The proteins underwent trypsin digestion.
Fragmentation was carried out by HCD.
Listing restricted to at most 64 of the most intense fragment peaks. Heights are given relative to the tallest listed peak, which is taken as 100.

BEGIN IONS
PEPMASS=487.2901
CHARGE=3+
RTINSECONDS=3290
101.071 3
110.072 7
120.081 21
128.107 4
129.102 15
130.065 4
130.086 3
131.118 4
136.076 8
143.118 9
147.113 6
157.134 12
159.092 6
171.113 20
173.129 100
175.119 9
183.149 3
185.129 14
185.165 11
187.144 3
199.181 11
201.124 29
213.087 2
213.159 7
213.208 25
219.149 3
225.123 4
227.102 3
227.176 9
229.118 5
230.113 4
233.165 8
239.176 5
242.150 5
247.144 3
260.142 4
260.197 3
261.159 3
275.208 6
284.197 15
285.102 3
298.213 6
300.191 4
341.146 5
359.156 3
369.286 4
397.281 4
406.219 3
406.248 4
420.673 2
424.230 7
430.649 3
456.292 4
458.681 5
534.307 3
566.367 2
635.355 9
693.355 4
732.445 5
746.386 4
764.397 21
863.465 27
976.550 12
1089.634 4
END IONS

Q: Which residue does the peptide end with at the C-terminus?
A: Lysine (K).

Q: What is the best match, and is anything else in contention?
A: SLVALLVETQMKK
Estimated probability: 0.99

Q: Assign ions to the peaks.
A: 173.13 = a2+ | 201.12 = b2+ | 863.47 = y7+ | 764.40 = y6+ | 171.11 = VA internal | 284.20 = LVA internal | 129.10 = y1-H2O+ | 185.13 = AL internal | 976.55 = y8+ | 157.13 = AL-CO internal | 199.18 = LL-CO internal | 185.17 = LV-CO internal | 635.36 = y5+ | 143.12 = VA-CO internal | 227.18 = LL internal | 213.16 = LV internal | 298.21 = ALL internal | 147.11 = y1+ | 275.21 = y2+ | 341.15 = ETQ-H2O internal | 229.12 = VE internal | 406.25 = y3+ | 1089.63 = y9+ | 260.14 = MK internal | 230.11 = TQ internal | 300.19 = b3+ | 397.28 = LVAL internal | 746.39 = y6-H2O+ | 130.09 = y1-NH3+ | 359.16 = ETQ internal | 534.31 = y4+ | 101.07 = Imm-Q

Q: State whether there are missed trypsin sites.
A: Cleavage was missed after K12, for a total of 1.

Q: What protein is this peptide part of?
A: SWI/SNF complex subunit SMARCC1 (SMARCC1, Q92922, Homo sapiens), residues 894 to 906 (not unique: other genes encoding it, 4).